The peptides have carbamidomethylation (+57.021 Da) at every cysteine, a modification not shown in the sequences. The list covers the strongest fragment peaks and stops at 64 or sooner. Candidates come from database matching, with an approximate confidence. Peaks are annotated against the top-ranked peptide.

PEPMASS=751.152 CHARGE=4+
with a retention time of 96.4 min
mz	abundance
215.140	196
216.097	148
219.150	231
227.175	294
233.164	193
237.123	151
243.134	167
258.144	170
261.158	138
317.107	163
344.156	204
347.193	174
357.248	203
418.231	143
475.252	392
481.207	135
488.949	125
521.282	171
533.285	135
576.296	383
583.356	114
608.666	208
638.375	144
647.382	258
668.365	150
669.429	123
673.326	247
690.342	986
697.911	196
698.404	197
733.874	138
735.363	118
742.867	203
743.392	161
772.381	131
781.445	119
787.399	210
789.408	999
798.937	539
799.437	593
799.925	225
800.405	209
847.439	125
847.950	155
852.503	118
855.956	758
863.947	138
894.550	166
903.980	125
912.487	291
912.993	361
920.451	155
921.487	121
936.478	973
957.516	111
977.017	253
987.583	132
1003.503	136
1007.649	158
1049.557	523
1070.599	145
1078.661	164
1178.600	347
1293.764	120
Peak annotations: 347.193 is y3 +AEK | 418.231 is y4 +A | 475.252 is y5 +G | 576.296 is y6 +T | 690.342 is y7 +N | 789.408 is y8 +V | 936.478 is y9 +F | 1049.557 is y10 +L | 1178.600 is y11 +E | 227.175 is b2 +IL | 669.429 is b6 | 894.550 is b9 +PGA | 1078.661 is b11 +IA | 583.356 is b12++ +S | 1293.764 is b13 +Q | 647.382 is b13++ | 697.911 is b14++ +T | 798.937 is b16++ +SD | 855.956 is b17++ +N | 912.487 is b18++ +L | 608.666 is b18+++ | 977.017 is b19++ +E | 258.144 is y2-H2O | 673.326 is y7-NH3 | 772.381 is y8-NH3 | 638.375 is b13-H2O++ | 847.439 is b17-NH3++ | 903.980 is b18-NH3++ | 215.140 is LE-CO internal | 216.097 is SQ internal | 233.164 is LF-CO internal | 243.134 is LE internal | 261.158 is LF internal | 317.107 is SDN internal | 344.156 is NTGA internal | 799.437 is b16++ iso1 | 912.993 is b18++ iso1
First choice: ILKGEKPGAIASQTSDNLELFVNTGAAEK (firm)
Molecular formula: C131H217N35O45
Monoisotopic mass: 3000.5768 Da
Intensity explained: 73%
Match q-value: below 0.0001
Neutral mass: 3000.579 Da
Order not fixed by the main ion series: K3-K6, P7-A9, I10-A11, S15-D16, A27-K29

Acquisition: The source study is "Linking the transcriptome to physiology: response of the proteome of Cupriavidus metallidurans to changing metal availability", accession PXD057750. This sample is of Cupriavidus metallidurans CH34 origin. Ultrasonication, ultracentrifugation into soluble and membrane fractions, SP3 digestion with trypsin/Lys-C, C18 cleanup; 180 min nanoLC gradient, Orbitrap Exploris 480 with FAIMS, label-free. Sample details: medium: Tris-buffered mineral salt medium with sodium gluconate. Protein digestion was performed with trypsin. Spectra from Orbitrap Exploris 480, fragmentation method HCD.